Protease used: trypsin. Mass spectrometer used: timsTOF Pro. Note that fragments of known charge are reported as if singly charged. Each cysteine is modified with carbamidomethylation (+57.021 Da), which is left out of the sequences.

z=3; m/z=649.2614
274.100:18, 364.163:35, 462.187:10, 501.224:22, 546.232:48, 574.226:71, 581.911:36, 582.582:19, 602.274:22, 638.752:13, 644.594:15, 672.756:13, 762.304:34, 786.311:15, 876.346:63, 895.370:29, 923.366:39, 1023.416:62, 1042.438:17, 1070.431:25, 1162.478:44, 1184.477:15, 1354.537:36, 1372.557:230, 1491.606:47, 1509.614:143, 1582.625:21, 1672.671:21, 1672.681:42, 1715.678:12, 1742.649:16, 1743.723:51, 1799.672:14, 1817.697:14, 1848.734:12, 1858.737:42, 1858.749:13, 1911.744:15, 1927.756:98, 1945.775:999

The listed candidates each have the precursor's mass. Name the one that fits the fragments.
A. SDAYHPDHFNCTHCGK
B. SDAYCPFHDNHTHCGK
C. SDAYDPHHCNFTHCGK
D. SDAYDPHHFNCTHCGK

Select A (SDAYHPDHFNCTHCGK).

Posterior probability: 99%
Ions assigned: 274.100 = b3, 364.163 = y3, 462.187 = b8^2, 501.224 = y4, 546.232 = a5, 574.226 = b5, 581.911 = y14^3, 602.274 = y5, 672.756 = b11^2, 762.304 = y6, 786.311 = b7, 876.346 = y7, 895.370 = a8, 923.366 = b8, 1023.416 = y8, 1042.438 = a9, 1070.431 = b9, 1184.477 = b10, 1354.537 = y11-18, 1372.557 = y11, 1491.606 = y12-18, 1509.614 = y12, 1582.625 = b13, 1672.671 = y13, 1742.649 = b14, 1743.723 = y14, 1799.672 = b15, 1858.737 = y15, 1945.775 = prec